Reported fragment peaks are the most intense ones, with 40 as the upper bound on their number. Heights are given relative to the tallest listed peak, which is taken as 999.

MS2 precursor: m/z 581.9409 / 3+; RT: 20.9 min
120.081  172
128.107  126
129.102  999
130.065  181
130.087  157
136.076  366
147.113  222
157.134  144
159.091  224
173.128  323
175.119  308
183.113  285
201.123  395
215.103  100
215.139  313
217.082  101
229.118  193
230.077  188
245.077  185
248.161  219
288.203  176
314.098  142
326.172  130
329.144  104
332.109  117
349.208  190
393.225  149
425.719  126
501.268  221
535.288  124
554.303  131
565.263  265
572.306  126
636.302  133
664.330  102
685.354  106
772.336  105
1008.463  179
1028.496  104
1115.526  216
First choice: IDESYKNTEEWTTK
P(correct): 99%
Modifications: none
Chemical formula: C76H114N18O29
Theoretical neutral mass: 1742.7999 Da
Precursor error: +0.6 ppm
Share of listed intensity explained: 45%
Backbone bonds with an ion: 7 of 13
Precursor neutral mass: 1742.801 Da
Residues the ladder does not order: I1-D2, E3-K6, N7-E9
Explained peaks: y1-H2O 129.102 | y1-NH3 130.087 | Imm-Y 136.076 | y1 147.113 | Imm-W 159.091 | a2 201.123 | b2 229.118 | y2 248.161 | DES-H2O internal 314.098 | DES internal 332.109 | y3 349.208 | y4 535.288 | y5 664.330 | y8 1008.463

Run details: The sample was digested using trypsin. Data were collected on Q Exactive.